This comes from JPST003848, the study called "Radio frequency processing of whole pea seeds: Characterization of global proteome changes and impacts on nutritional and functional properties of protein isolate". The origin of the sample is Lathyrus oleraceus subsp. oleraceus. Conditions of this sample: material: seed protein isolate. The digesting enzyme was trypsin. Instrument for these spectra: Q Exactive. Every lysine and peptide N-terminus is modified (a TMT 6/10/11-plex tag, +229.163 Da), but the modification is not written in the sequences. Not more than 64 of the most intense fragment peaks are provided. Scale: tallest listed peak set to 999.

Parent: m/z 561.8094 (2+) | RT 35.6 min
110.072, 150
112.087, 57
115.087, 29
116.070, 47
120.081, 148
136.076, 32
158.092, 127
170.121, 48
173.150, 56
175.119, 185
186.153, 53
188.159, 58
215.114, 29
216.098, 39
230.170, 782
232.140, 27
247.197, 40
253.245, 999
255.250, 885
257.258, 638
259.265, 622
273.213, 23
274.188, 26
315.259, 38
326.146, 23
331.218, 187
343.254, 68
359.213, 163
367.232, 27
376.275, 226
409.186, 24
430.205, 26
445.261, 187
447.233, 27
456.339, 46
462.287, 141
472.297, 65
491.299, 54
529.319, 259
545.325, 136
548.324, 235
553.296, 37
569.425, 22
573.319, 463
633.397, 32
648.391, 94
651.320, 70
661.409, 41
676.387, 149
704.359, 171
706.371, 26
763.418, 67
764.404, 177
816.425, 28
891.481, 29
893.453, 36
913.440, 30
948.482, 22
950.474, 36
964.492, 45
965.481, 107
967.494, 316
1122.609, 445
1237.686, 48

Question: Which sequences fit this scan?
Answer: ELGFSQGR
ID confidence: secure
Runners-up: none

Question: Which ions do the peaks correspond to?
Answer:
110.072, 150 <n/a>
112.087, 57 <immonium R-NH3>
115.087, 29 <n/a>
116.070, 47 <n/a>
120.081, 148 <immonium F>
136.076, 32 <n/a>
158.092, 127 <y1-NH3>
170.121, 48 <n/a>
173.150, 56 <n/a>
175.119, 185 <y1>
186.153, 53 <n/a>
188.159, 58 <n/a>
215.114, 29 <y2-NH3>
216.098, 39 <n/a>
230.170, 782 <tag ion>
232.140, 27 <y2>
247.197, 40 <n/a>
253.245, 999 <n/a>
255.250, 885 <n/a>
257.258, 638 <n/a>
259.265, 622 <n/a>
273.213, 23 <n/a>
274.188, 26 <n/a>
315.259, 38 <n/a>
326.146, 23 <n/a>
331.218, 187 <a1>
343.254, 68 <n/a>
359.213, 163 <b1>
367.232, 27 <n/a>
376.275, 226 <n/a>
409.186, 24 <n/a>
430.205, 26 <y4-NH3>
445.261, 187 <n/a>
447.233, 27 <y4>
456.339, 46 <n/a>
462.287, 141 <n/a>
472.297, 65 <b2>
491.299, 54 <n/a>
529.319, 259 <b3>
545.325, 136 <n/a>
548.324, 235 <n/a>
553.296, 37 <parent-NH3++>
569.425, 22 <n/a>
573.319, 463 <n/a>
633.397, 32 <n/a>
648.391, 94 <a4>
651.320, 70 <y6>
661.409, 41 <n/a>
676.387, 149 <b4>
704.359, 171 <n/a>
706.371, 26 <n/a>
763.418, 67 <b5>
764.404, 177 <y7>
816.425, 28 <n/a>
891.481, 29 <b6>
893.453, 36 <n/a>
913.440, 30 <n/a>
948.482, 22 <n/a>
950.474, 36 <n/a>
964.492, 45 <n/a>
965.481, 107 <n/a>
967.494, 316 <n/a>
1122.609, 445 <parent>
1237.686, 48 <n/a>
Apparently also in the isolation window: TNQMM[Oxidation]GNIGDK [z=3] - y1 376.275, b2 445.261, y2 491.299, y3 548.324, b3 573.319, y4 661.409, b4 704.359